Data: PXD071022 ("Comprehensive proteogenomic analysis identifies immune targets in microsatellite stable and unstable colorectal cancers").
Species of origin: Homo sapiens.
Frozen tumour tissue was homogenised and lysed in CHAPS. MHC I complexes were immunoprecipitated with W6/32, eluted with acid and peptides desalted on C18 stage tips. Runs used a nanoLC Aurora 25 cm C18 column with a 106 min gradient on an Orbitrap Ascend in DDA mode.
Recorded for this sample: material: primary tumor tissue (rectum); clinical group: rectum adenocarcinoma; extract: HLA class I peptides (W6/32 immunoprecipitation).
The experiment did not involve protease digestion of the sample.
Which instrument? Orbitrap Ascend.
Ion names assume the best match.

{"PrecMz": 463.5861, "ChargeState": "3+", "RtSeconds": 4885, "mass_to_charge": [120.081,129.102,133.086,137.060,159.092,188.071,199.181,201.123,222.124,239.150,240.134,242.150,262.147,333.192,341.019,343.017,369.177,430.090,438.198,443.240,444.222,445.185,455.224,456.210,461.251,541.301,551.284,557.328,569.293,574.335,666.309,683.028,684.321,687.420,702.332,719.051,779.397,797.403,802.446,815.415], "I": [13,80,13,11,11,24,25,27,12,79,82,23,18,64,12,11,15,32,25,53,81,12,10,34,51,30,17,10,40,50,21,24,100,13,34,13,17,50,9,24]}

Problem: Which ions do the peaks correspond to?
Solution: 159.092 is Imm-W, 201.123 is internal SI, 242.150 is internal IQ, 333.192 is y2+, 369.177 is b3-H2O+, 443.240 is y3-H2O+, 444.222 is y3-NH3+, 456.210 is b4-H2O+, 461.251 is y3+, 569.293 is b5-H2O+, 574.335 is y4+, 684.321 is b6-H2O+, 687.420 is y5+, 702.332 is b6+, 797.403 is b7-H2O+, 802.446 is y6+, 815.415 is b7+

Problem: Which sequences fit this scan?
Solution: {"EEKSIDLIQKW": "99%"}

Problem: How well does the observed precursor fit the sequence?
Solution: The theoretical value, m/z 463.5855, yields a relative error of +1.3 ppm.